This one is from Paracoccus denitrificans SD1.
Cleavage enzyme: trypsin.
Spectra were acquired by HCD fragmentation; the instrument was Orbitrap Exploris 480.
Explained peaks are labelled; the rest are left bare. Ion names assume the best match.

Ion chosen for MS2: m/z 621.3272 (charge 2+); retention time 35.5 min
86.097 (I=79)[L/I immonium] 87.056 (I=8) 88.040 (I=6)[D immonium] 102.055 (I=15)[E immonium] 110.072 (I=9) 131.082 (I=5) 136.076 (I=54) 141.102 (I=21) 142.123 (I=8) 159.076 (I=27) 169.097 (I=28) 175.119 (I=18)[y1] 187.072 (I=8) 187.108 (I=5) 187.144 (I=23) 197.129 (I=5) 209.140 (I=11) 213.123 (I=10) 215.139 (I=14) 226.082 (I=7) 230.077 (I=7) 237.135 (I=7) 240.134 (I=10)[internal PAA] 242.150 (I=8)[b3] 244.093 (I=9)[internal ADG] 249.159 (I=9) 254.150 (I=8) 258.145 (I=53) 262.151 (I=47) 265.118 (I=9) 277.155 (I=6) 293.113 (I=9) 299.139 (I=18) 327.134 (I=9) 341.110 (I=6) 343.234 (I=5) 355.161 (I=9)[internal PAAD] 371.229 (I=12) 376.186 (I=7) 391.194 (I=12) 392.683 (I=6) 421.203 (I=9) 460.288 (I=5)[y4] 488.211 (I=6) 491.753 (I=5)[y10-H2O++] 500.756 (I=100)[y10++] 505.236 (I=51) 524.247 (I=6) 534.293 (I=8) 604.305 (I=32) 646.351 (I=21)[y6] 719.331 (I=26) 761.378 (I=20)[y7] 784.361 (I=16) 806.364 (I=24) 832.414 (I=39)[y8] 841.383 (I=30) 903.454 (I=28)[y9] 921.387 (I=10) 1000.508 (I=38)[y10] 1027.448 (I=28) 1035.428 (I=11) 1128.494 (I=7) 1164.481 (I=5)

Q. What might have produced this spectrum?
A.
1. AGLPAADGETLAR (confident)
Further peaks fit a co-eluting peptide: LTGEGPYFDSR/2 at m/z 621.29, with b2 215.139, y2 262.151, y4 524.247, y6 784.361, y7 841.383, y9 1027.448, y10 1128.494